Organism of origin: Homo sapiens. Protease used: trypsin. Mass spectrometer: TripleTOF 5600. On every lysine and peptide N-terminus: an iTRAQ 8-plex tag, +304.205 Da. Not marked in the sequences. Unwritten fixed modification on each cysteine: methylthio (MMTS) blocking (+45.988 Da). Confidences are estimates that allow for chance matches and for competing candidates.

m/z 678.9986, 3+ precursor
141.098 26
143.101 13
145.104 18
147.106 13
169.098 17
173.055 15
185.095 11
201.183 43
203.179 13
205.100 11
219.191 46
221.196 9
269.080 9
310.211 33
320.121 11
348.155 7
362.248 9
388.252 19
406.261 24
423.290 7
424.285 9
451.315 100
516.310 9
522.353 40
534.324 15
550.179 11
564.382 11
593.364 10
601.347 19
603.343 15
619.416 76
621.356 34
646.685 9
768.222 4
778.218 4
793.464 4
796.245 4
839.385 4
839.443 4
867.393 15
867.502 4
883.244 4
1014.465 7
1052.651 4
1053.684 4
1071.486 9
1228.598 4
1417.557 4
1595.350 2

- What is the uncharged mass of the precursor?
  2033.974 Da, which is the difference m/z − 1.00728 multiplied by 3.

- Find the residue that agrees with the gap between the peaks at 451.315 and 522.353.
  The gap equals 71.038 and corresponds to alanine (A), which has a residue mass of 71.037.

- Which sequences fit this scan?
  TQSPCFGDDDPAK (0.99)

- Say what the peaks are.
  y1 at 451.315; y2 at 522.353; y3 at 619.416; y3++ at 310.211; b1 at 406.261; b2 at 534.324; b3 at 621.356; b5 at 867.393; b6 at 1014.465; b7 at 1071.486; b2-H2O at 516.310; b3-H2O at 603.343; a3 at 593.364; PA internal at 169.098; GD internal at 173.055; FGD internal at 320.121